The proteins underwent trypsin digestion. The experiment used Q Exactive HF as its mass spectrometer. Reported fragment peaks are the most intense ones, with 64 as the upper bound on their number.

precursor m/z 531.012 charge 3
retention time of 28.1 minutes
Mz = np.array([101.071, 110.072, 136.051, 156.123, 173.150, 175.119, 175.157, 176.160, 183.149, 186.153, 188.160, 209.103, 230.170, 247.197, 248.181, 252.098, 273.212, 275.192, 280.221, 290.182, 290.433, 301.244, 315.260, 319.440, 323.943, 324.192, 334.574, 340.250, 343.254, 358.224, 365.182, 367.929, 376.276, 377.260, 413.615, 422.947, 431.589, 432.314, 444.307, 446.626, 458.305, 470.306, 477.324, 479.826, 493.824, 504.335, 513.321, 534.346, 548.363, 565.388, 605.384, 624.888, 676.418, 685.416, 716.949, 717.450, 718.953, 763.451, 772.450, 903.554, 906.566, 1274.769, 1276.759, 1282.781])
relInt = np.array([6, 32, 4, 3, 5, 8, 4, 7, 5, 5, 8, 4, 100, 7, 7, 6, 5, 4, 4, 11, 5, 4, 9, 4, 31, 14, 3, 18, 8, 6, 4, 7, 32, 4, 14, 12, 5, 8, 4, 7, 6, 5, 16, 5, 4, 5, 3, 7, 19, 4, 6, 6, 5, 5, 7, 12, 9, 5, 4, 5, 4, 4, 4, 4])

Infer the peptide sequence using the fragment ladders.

At charge 3+, a precursor m/z of 531.012 gives a neutral mass of 1590.014 Da.

y ions read from the C-terminal end; the starting point is water plus a proton (19.018):
y1 376.276: +357.258 = K(+229.16)
y2 477.324: +101.048 = T
y3 534.346: +57.022 = G
y4 605.384: +71.038 = A
y5 676.418: +71.034 = A
y6 763.451: +87.033 = S
Intact peptide (MH+) less the final y ion: 827.57 = a gap, left open

Combined: [827.57]SAAGTK[+229.1629]. These steps give only the mass of each gap.

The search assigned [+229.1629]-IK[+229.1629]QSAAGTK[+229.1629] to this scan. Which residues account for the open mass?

The gap of 827.57 is [+229.1629]-IK[+229.1629]Q, calculated 827.563.
The whole peptide comes to 1590.007 Da, against 1590.014 measured.

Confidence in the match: 99%
Fragment assignments: 230.170 cleaved tag; 376.276 y1+; 477.324 y2+; 315.260 a1+; 343.254 b1+; 534.346 y3+; 458.305 b4++; 605.384 y4+; 624.888 y8++; 101.071 immonium Q; 763.451 y6+; 676.418 y5+; 493.824 b5++